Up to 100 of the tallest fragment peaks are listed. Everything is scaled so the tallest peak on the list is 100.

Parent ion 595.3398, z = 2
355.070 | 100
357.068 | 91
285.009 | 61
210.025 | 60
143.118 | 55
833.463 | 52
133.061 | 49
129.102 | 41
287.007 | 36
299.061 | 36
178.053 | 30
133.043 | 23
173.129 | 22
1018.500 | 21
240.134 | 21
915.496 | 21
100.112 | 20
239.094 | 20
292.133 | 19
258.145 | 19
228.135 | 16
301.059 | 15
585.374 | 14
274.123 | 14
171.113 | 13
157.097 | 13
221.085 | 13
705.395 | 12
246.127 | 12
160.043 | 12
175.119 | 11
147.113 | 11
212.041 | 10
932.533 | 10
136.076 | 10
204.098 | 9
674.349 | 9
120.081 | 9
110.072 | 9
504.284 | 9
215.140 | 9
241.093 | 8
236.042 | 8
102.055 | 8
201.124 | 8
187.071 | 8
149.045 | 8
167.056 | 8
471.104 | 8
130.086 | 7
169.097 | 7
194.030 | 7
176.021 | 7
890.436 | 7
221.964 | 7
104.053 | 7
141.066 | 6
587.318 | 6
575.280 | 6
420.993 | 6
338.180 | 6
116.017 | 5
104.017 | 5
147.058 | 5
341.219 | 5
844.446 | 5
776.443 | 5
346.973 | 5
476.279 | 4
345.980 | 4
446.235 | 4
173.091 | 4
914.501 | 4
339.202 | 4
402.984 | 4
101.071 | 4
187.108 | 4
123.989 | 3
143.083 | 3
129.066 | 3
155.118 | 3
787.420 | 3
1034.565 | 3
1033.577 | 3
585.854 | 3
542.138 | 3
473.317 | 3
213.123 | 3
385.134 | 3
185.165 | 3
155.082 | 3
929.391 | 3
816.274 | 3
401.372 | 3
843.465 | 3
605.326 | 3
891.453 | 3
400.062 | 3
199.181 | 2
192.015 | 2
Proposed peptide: GVTVGAMTGLRK
Confidence: very high, 99%
Not ruled out: none in contention
Mods: none
Calculated mass: 1188.6649 Da
Precursor error: +0.1 ppm
Intensity explained: 15%
Bonds covered: 6 of 11
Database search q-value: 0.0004
What each peak is:
  104.05 M immonium
  129.10 a2
  130.09 y1-17
  147.11 y1
  157.10 b2
  240.13 b3-18
  258.15 b3
  339.20 b4-18
  473.32 y4
  776.44 y7
  833.46 y8
  932.53 y9
  1033.58 y10

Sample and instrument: Enzyme used for proteolysis: trypsin. The measurements were made on Orbitrap Fusion. Note that fragments of known charge are reported as if singly charged.